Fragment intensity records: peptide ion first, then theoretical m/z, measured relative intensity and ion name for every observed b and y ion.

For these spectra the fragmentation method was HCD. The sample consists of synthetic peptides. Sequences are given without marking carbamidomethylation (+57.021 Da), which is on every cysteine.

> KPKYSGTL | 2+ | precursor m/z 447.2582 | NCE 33
132.10 | 61 = y1
226.15 | 39 = b2
233.15 | 23 = y2
290.17 | 2 = y3
331.19 | 3 = b6 2+
354.25 | 5 = b3
381.71 | 8 = b7 2+
383.21 | 7 = y7 2+
517.31 | 4 = b4
540.27 | 8 = y5
604.35 | 7 = b5
661.37 | 23 = b6
668.36 | 14 = y6
762.41 | 47 = b7
765.41 | 100 = y7

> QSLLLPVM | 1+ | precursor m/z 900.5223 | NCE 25
216.10 | 3 = b2
329.18 | 14 = b3
346.18 | 100 = y3
442.27 | 62 = b4
459.26 | 29 = y4
555.35 | 58 = b5
751.47 | 12 = b7

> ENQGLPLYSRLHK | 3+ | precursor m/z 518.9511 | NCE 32
147.11 | 9 = y1
244.09 | 3 = b2
284.17 | 3 = y2
402.23 | 3 = y6 2+
458.77 | 4 = y7 2+
507.30 | 100 = y8 2+
563.84 | 7 = y9 2+
592.35 | 16 = y10 2+
640.39 | 7 = y5
656.38 | 5 = y11 2+
713.40 | 1 = y12 2+
803.45 | 24 = y6
916.54 | 8 = y7
1013.59 | 14 = y8

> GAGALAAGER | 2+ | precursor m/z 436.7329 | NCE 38
129.07 | 31 = b2
175.12 | 39 = y1
186.09 | 62 = b3
257.12 | 20 = b4
304.16 | 2 = y2
361.18 | 18 = y3
370.21 | 2 = b5
432.22 | 51 = y4
503.26 | 100 = y5
616.34 | 59 = y6
687.38 | 9 = y7
744.40 | 27 = y8

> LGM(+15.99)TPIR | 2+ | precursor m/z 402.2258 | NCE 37
171.11 | 27 = b2
175.12 | 67 = y1
288.20 | 14 = y2
318.15 | 6 = b3
385.26 | 100 = y3
486.30 | 53 = y4
633.34 | 12 = y5
690.36 | 47 = y6

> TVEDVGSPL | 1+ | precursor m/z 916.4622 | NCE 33
201.12 | 57 = b2
229.15 | 100 = y2
316.19 | 21 = y3
330.17 | 18 = b3
445.19 | 76 = b4
544.26 | 15 = b5
688.31 | 14 = b7

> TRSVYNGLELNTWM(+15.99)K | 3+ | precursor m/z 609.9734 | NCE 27
147.11 | 27 = y1
294.15 | 17 = y2
304.16 | 2 = b5 2+
361.19 | 2 = b6 2+
389.70 | 22 = b7 2+
404.70 | 9 = y6 2+
444.26 | 11 = b4
446.24 | 6 = b8 2+
480.23 | 16 = y3
510.76 | 8 = b9 2+
567.30 | 3 = b10 2+
581.28 | 19 = y4
607.32 | 18 = b5
674.85 | 3 = b12 2+
695.32 | 54 = y5
721.36 | 14 = b6
778.38 | 100 = b7
808.40 | 53 = y6
841.40 | 2 = b14 2+
891.47 | 27 = b8
937.44 | 57 = y7
1020.51 | 37 = b9
1050.53 | 2 = y8
1107.55 | 3 = y9
1133.59 | 3 = b10
1348.69 | 2 = b12

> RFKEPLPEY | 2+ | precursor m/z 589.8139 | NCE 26
182.08 | 2 = y1
311.12 | 2 = y2
329.69 | 3 = b5 2+
386.23 | 6 = b6 2+
408.18 | 78 = y3
432.27 | 2 = b3
434.76 | 12 = b7 2+
499.28 | 41 = b8 2+
561.31 | 10 = b4
618.31 | 4 = y5
658.37 | 3 = b5
771.45 | 100 = b6
997.55 | 3 = b8

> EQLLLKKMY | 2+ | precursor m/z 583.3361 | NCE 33
182.08 | 100 = y1
258.11 | 97 = b2
313.12 | 33 = y2
371.19 | 42 = b3
398.24 | 12 = y6 2+
441.22 | 70 = y3
454.79 | 29 = y7 2+
484.28 | 28 = b4
518.81 | 8 = y8 2+
569.31 | 68 = y4
597.36 | 4 = b5
682.40 | 53 = y5
795.48 | 41 = y6
853.55 | 6 = b7
908.56 | 31 = y7
984.59 | 13 = b8

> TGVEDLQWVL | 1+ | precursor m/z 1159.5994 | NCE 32
159.08 | 7 = b2
231.17 | 5 = y2
258.14 | 28 = b3
387.19 | 53 = b4
417.25 | 5 = y3
502.21 | 100 = b5
545.31 | 6 = y4
615.30 | 72 = b6
743.36 | 81 = b7
929.44 | 76 = b8
1028.50 | 37 = b9

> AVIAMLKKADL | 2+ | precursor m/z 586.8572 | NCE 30
132.10 | 7 = y1
171.11 | 48 = b2
247.13 | 12 = y2
284.20 | 41 = b3
318.17 | 2 = y3
355.23 | 24 = b4
409.74 | 12 = y7 2+
445.26 | 45 = y8 2+
446.26 | 21 = y4
463.80 | 3 = b9 2+
486.27 | 10 = b5
501.80 | 100 = y9 2+
521.31 | 24 = b10 2+
551.34 | 11 = y10 2+
574.36 | 26 = y5
599.36 | 4 = b6
687.44 | 27 = y6
818.48 | 35 = y7
855.55 | 3 = b8
889.52 | 55 = y8
926.59 | 4 = b9
1002.60 | 28 = y9